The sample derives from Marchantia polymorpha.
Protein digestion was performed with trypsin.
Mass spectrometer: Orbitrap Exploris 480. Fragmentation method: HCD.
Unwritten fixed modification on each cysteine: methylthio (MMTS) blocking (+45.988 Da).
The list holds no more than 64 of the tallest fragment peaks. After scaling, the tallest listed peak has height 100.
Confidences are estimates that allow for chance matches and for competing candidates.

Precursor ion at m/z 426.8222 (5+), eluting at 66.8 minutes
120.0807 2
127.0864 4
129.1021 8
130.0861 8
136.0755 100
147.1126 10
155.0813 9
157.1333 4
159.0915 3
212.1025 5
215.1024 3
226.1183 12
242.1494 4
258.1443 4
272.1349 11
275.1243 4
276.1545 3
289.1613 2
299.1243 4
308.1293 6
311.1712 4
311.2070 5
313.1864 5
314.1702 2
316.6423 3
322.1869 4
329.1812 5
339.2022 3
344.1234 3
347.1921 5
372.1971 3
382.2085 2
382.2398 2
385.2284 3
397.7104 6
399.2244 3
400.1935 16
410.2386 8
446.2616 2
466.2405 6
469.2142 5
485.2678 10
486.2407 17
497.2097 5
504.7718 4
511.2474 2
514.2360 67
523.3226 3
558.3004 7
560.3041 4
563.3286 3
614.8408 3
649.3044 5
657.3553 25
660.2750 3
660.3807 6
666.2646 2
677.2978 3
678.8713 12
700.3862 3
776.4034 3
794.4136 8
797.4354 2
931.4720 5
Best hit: RDQNYPGAIAIHHPNVAEK, 0.99
Calculated monoisotopic mass: 2129.0766 Da; Precursor mass error: -0.9 ppm; Bonds covered: 15 of 18; Taxon: Achromobacter lyticus; Residues the ladder does not order: R1-D2, G7-A8, A10-I11
Peak identities: 147.1126 is y1, 276.1545 is y2, 347.1921 is y3, 446.2616 is y4, 560.3041 is y5, 657.3553 is y6, 329.1812 is y6++, 794.4136 is y7, 397.7104 is y7++, 931.4720 is y8, 466.2405 is y8++, 558.3004 is y10++, 614.8408 is y11++, 678.8713 is y13++, 485.2678 is y14+++, 272.1349 is b2, 400.1935 is b3, 514.2360 is b4, 677.2978 is b5, 129.1021 is y1-H2O, 130.0861 is y1-NH3, 258.1443 is y2-H2O, 776.4034 is y7-H2O, 497.2097 is b4-NH3, 660.2750 is b5-NH3, 372.1971 is a3, 486.2407 is a4, 649.3044 is a5, 127.0864 is int. PG-CO, 155.0813 is int. PG, 212.1025 is int. PN, 226.1183 is int. PGA, 242.1494 is int. GAI, 275.1243 is int. HH, 311.1712 is int. PNV, 313.1864 is int. GAIA, 322.1869 is int. AIH, 339.2022 is int. PGAI, 382.2085 is int. PNVA, 410.2386 is int. PGAIA, 511.2474 is int. PNVAE, 523.3226 is int. PGAIAI, 136.0755 is imm Y